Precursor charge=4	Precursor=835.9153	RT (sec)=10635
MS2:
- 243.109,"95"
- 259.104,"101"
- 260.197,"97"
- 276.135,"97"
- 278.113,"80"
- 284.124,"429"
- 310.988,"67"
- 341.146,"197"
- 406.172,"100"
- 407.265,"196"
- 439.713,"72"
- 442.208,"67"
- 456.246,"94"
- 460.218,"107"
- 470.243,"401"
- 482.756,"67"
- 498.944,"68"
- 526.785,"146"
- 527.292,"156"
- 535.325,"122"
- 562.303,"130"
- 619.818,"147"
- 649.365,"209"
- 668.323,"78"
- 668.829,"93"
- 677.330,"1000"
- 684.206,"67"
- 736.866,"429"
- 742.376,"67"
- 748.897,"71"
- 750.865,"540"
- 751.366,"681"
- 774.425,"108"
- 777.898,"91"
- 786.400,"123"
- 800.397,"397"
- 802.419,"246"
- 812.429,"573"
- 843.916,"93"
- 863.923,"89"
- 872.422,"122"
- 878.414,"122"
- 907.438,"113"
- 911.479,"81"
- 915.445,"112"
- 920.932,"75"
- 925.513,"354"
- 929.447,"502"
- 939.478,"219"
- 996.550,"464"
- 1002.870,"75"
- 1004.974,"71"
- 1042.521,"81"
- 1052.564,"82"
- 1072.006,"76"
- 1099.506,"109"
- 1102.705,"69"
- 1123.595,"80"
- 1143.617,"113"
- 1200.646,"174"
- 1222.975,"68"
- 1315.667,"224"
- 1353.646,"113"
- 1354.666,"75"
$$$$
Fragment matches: 243.109 [NQ internal], 259.104 [SGN internal], 260.197 [y2], 276.135 [QF internal], 278.113 [YN internal], 284.124 [PAD internal], 341.146 [PADG internal], 406.172 [YNQ internal], 407.265 [y3], 470.243 [b8++], 526.785 [b9++], 527.292 [b4], 535.325 [y4], 562.303 [b10++], 619.818 [b11++], 649.365 [y5], 668.323 [b12-H2O++], 668.829 [b12-H2O++ 13C], 677.330 [b12++], 742.376 [y13++], 750.865 [b13++], 751.366 [b13++ 13C], 774.425 [a7], 800.397 [b14++], 802.419 [b7], 812.429 [y6], 843.916 [b15++], 872.422 [b16++], 911.479 [a8], 920.932 [b17-NH3++], 925.513 [y7], 929.447 [b17++], 939.478 [b8], 996.550 [y8], 1004.974 [b19-NH3++], 1052.564 [b9], 1099.506 [b21++], 1123.595 [b10], 1143.617 [y9], 1200.646 [y10], 1315.667 [y11], 1353.646 [b12]
Peptide: LRQEFGAHLADDFVSGNPADGFAIYNQFLK
Conf.: 0.99
PTMs: none | Chemical formula: C153H222N40O45 | Theoretical neutral mass: 3339.6313 Da | Error: +0.2 ppm | Intensity explained: 81% | Bond coverage: 22 of 29 | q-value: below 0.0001 | Protein's organism: Chlorobaculum tepidum | Precursor neutral mass: 3339.632 Da | Order not shown by the fragments: L1-E4, F5-A7, P18-A19, L29-K30

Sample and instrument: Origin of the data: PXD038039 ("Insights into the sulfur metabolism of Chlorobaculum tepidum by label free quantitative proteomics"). Species of origin: Chlorobaculum tepidum TLS. Digestion was done with trypsin. Fragmented by HCD.